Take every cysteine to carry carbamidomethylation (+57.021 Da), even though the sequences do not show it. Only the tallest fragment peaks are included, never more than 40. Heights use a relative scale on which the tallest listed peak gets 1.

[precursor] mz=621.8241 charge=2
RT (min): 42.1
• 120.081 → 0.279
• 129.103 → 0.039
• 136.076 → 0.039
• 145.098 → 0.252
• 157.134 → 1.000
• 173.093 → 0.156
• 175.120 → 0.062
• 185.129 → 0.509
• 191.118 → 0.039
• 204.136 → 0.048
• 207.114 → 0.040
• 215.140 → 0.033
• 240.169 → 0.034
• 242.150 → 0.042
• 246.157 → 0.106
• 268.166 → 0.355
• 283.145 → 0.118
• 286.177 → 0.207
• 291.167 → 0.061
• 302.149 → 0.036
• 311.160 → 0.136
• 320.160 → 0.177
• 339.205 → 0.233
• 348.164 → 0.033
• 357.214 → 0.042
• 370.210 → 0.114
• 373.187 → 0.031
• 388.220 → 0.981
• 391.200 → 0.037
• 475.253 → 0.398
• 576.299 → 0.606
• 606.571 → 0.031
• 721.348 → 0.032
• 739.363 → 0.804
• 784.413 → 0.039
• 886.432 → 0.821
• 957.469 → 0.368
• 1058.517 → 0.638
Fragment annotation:
120.081	Imm-F
129.103	y1-H2O
136.076	Imm-Y
145.098	internal TA-CO
157.134	a2
173.093	internal TA
185.129	b2
204.136	y2
215.140	internal IT
268.166	b3-H2O
286.177	b3
291.167	y3
302.149	internal TAF-H2O
320.160	internal TAF
339.205	b4-H2O
357.214	b4
370.210	y4-H2O
388.220	y4
475.253	y5
576.299	y6
721.348	y7-H2O
739.363	y7
886.432	y8
957.469	y9
1058.517	y10
Peptide matches:
- AITAFYTSPSGK | almost certain, 99%
PTMs: none
Chemical formula: C57H87N13O18
Calculated monoisotopic mass: 1241.6292 Da
Mass error: +3.6 ppm
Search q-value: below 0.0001
From protein: DUF2059 domain-containing protein (BruAb1_1016, Q57DB8)
Observed mass: 1241.634 Da
Order taken from the database: A1-I2, G11-K12

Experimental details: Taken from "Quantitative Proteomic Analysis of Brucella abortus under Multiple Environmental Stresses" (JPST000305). The sample was taken from Brucella abortus. Experimental condition: strain: 104-M; material: cells. Enzyme used for proteolysis: trypsin. Acquired on Q Exactive.